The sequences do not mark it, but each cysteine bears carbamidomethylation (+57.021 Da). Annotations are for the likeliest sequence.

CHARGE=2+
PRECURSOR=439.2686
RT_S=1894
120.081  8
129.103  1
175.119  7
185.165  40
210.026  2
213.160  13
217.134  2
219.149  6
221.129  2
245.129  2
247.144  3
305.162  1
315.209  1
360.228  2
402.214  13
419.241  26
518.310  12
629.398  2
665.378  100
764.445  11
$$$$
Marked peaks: {"175.119": "y_1", "419.241": "y_3", "518.310": "y_4", "665.378": "y_5", "764.445": "y_6", "213.160": "b_2", "360.228": "b_3", "305.162": "y_2-NH3", "402.214": "y_3-NH3", "185.165": "a_2", "217.134": "internal PF-CO", "219.149": "internal VF-CO", "245.129": "internal PF", "247.144": "internal VF", "120.081": "imm F"}
Leading candidate: LVFVPFR, 0.99
Calculated mass: 876.5222 Da
Mass error: +0.6 ppm
Matched intensity: 97%
Backbone bonds with an ion: 5 of 6
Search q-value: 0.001
Protein: 40S ribosomal protein S7 (ACA1_036040, L8HEU0)
Taxon: Acanthamoeba castellanii
Measured neutral mass: 876.523 Da
Residues whose order the peaks leave open: P5-F6

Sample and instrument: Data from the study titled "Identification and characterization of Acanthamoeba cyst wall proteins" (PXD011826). organism=Acanthamoeba castellanii str. Neff. The sample: strain: Neff; material: purified mature cyst walls. Proteolysis: trypsin.